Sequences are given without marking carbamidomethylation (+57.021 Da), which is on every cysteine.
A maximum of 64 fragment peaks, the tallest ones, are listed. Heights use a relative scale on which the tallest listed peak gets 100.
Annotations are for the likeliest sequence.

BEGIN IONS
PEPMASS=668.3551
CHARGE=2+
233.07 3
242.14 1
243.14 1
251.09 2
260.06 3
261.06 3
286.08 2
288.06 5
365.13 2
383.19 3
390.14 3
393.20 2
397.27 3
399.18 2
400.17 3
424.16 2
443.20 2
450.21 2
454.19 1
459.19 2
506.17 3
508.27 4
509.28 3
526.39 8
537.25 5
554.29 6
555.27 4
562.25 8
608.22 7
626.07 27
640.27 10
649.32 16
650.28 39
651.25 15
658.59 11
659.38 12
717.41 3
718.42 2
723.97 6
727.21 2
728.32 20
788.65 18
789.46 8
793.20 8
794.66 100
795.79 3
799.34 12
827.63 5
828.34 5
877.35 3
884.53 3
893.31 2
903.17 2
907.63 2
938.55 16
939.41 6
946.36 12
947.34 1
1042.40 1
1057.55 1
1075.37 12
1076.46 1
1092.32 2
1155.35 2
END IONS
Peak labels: 233.07: a2; 261.06: b2; 390.14: b3; 393.20: y3; 400.17: y7++; 508.27: y4; 537.25: b4; 608.22: b5; 659.38: prec-H2O++; 728.32: y6; 799.34: y7; 828.34: b7; 946.36: y8; 947.34: y8 iso1; 1042.40: b9; 1075.37: y9; 1076.46: y9 iso1
Rank 1: LFEFAGYDVLR[+6.0201]
Probability: 99%
Next best: none
Modifications: a heavy SILAC label on R11 | Elemental formula: C58[13C]6H92N14O17 | Calculated mass: 1334.6966 Da | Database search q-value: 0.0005 | Source protein: Arginine--tRNA ligase, cytoplasmic (RARS1, P54136) | Residues: 224-234 | Observed mass: 1334.696 Da | Residues whose order the peaks leave open: L1-F2, G6-Y7, L10-R11

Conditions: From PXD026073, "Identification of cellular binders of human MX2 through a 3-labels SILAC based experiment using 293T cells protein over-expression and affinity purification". The sample analysed here came from Homo sapiens. Conditions of this sample: strain: 293T; material: cell lysate; extract: streptavidin affinity purification. The enzyme used for digestion was trypsin. Mass spectrometer: LTQ Orbitrap Velos. The fragment scans are low resolution (about ±0.5 m/z).